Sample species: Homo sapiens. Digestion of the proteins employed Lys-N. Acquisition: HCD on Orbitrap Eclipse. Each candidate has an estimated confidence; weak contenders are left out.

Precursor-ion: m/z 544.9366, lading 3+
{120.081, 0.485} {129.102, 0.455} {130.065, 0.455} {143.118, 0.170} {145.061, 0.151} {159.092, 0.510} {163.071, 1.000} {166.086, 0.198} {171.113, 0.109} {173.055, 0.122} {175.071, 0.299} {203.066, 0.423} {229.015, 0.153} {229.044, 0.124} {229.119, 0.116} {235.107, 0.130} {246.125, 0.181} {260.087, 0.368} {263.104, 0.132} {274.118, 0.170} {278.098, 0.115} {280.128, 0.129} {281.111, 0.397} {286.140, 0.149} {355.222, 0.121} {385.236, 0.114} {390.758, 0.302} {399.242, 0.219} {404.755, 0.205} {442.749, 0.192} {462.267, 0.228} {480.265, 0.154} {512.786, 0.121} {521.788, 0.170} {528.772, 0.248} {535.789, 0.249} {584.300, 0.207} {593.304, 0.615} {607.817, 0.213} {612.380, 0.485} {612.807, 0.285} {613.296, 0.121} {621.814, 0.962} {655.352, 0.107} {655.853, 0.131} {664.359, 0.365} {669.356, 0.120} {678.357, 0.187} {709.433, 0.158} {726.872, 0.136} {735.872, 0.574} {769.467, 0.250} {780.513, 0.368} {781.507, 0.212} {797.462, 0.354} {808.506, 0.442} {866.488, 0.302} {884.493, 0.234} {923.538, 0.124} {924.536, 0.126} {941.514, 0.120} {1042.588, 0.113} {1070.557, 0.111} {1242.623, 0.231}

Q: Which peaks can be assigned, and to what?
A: y2 +SG (163.071), y3 +D (278.098), b3 +KNR (399.242), b7 (797.462), b8 +S (884.493), b8++ (442.749), b9++ +W (535.789), b10++ +D (593.304), b11 +G (1242.623), b11++ (621.814), b12++ +L (678.357), b13++ +D (735.872), y2-H2O (145.061), y3-H2O (260.087), b8-H2O (866.488), b10-H2O++ (584.300), b11-H2O++ (612.807), b11-NH3++ (613.296), b12-H2O++ (669.356), b13-H2O++ (726.872), a7 (769.467), internal GL-CO (143.118), internal GL (171.113), internal DG (173.055), internal DS-CO (175.071), internal DS (203.066), internal LD (229.119), internal SW-CO (246.125), internal SW (274.118), internal PTS (286.140), imm W (159.092)

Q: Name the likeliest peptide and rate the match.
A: KNRPTSISWDGLDSG, probability 99%

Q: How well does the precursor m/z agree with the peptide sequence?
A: A theoretical m/z of 544.9374 puts the error at -1.5 ppm.